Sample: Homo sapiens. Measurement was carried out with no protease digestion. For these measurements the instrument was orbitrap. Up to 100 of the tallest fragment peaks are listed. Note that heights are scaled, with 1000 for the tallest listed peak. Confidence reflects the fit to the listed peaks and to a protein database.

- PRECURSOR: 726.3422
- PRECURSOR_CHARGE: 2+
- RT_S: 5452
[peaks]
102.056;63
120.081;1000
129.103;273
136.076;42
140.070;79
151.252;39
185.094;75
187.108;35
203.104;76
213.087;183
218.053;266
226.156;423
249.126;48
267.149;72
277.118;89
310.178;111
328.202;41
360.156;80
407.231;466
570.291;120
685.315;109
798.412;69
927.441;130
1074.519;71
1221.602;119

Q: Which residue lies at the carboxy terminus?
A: Tyrosine [Y].

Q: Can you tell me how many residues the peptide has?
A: 11 amino acid residues.

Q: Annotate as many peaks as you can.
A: 102.056 a1, 120.081 Imm-F, 136.076 Imm-Y, 203.104 a2, 213.087 b2-H2O, 226.156 internal PK, 249.126 internal TF, 277.118 internal FE, 310.178 y2, 360.156 b3-H2O, 407.231 y3, 570.291 y4, 685.315 y5, 798.412 y6, 927.441 y7, 1074.519 y8, 1221.602 y9

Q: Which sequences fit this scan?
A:
1. ETFFELDYPKY	confident

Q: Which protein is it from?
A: Ceramide glucosyltransferase (UGCG, Q16739), residues 71 to 81.